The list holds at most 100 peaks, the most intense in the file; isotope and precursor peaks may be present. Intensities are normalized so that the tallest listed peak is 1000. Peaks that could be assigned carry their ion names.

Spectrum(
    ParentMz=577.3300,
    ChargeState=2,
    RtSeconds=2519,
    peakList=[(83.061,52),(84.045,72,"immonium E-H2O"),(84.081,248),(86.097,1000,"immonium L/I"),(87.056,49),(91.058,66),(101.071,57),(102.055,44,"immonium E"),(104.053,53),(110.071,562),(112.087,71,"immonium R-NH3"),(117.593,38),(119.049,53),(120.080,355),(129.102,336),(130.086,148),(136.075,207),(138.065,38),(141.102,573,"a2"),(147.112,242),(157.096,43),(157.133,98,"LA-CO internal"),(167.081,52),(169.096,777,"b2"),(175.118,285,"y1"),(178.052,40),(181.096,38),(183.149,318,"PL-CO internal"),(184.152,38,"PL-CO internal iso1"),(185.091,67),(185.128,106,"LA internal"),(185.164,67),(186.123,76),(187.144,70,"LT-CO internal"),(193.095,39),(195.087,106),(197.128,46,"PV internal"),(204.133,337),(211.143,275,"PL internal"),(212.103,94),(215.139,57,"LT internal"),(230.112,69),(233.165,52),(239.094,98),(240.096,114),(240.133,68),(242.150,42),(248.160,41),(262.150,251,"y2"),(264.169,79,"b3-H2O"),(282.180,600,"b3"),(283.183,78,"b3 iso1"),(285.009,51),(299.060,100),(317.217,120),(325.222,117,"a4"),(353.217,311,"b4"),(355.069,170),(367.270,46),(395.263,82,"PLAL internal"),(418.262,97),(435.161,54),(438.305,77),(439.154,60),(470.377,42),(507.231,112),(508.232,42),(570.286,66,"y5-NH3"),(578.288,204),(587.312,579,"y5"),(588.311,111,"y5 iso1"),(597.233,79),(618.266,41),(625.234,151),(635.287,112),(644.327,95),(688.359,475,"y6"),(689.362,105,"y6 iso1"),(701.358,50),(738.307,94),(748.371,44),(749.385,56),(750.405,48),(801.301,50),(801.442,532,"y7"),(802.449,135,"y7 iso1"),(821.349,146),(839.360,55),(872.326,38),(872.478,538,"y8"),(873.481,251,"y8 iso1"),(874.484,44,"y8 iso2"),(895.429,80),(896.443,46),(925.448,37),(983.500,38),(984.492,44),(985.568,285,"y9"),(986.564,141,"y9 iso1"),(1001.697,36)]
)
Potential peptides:
#1 APLALTPVESR (confidence 0.99)
Calculated mass: 1152.6503 Da | Precursor mass error: -4.2 ppm | Bond coverage: 7 of 10 | Protein: Probable dual-specificity RNA methyltransferase RlmN (rlmN, A0A0K2GHY1) | Protein positions: 350-360 | Order not shown by the fragments: A1-P2, P7-E9

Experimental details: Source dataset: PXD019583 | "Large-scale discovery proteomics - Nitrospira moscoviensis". Derived from Nitrospira moscoviensis. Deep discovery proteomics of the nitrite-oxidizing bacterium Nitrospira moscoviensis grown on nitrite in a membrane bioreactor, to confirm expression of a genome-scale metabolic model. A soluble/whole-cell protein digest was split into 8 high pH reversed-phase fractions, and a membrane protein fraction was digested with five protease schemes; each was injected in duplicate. Sample conditions: run type: fraction series; strain: M-1; genome: NZ_CP011801.1; material: cells; medium: NOB mineral salts medium with nitrite; setting: membrane bioreactor, steady state; extract: soluble protein fraction, high pH reversed-phase fractionated; fraction: high pH fraction 4. Digested with trypsin. Measurements were performed with Q Exactive as the instrument.